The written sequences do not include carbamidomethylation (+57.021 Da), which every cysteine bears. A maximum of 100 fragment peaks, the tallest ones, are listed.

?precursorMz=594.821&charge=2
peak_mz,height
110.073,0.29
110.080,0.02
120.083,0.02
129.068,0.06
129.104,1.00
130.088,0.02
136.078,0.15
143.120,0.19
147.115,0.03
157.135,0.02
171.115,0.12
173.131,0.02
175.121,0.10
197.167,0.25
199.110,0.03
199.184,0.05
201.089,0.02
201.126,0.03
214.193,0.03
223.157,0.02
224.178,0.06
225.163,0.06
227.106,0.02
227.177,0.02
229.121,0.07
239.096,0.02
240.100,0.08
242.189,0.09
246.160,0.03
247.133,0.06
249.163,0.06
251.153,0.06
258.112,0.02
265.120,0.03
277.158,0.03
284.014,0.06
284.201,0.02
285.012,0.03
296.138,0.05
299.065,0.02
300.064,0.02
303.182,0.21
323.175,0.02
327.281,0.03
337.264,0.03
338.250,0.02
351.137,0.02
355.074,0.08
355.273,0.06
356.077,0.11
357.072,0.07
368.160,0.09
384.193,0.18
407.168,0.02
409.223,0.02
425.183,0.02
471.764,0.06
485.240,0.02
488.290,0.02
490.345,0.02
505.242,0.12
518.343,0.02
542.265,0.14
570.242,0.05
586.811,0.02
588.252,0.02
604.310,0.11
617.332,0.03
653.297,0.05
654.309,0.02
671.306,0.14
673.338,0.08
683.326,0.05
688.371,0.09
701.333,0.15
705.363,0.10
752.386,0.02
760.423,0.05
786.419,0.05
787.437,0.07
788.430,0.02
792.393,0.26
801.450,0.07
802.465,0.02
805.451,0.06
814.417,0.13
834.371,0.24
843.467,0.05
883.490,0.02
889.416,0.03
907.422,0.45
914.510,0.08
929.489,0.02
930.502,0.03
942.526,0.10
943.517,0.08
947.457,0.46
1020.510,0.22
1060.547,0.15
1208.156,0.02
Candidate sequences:
#1 KILYEGTHLD (99%)
Calculated monoisotopic mass: 1187.6186 Da
Matched intensity: 33%
Neutral mass: 1187.627 Da
Identified fragments:
  110.073 Imm-H
  136.078 Imm-Y
  214.193 a2+
  224.178 b2-H2O+
  225.163 b2-NH3+
  229.121 y2-H2O+
  242.189 b2+
  247.133 y2+
  296.138 internal-GTH
  327.281 a3+
  337.264 b3-H2O+
  338.250 b3-NH3+
  355.273 b3+
  384.193 y3+
  409.223 internal-GTHL
  425.183 internal-EGTH
  471.764 b8++
  485.240 y4+
  490.345 a4+
  518.343 b4+
  542.265 y5+
  653.297 y6-H2O+
  671.306 y6+
  787.437 b7-H2O+
  788.430 b7-NH3+
  805.451 b7+
  834.371 y7+
  942.526 b8+
  947.457 y8+
  1060.547 y9+

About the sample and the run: Sample species: Homo sapiens. Fragment ions were generated by HCD.